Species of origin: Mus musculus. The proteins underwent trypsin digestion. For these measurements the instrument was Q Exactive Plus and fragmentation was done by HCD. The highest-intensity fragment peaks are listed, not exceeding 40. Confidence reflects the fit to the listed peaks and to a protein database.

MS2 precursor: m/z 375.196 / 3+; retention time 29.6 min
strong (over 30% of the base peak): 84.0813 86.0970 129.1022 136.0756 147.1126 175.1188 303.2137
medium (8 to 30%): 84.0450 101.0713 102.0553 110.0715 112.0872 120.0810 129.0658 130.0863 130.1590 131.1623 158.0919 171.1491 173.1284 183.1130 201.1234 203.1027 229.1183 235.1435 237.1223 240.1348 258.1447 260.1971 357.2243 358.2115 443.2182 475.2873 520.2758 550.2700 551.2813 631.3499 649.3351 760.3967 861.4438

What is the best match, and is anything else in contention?
1. VYTENVDKR (very high)

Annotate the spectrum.
84.0450 = immonium E-18; 84.0813 = immonium K-17; 102.0553 = immonium E; 112.0872 = immonium R-17; 136.0756 = immonium Y; 158.0919 = y1-17; 175.1188 = y1; 235.1435 = a2; 303.2137 = y2; 631.3499 = y5; 760.3967 = y6; 861.4438 = y7

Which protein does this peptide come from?
Extended synaptotagmin-2 (Esyt2, Q3TZZ7), residues 178 to 186.

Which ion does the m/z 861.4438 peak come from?
The ion observed at m/z 861.4438 is y7. It represents the last 7 residues (TENVDKR), charge 1+.

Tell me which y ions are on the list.
y1, y2, y5, y6 and y7.

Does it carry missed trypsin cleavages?
1 found, after K8.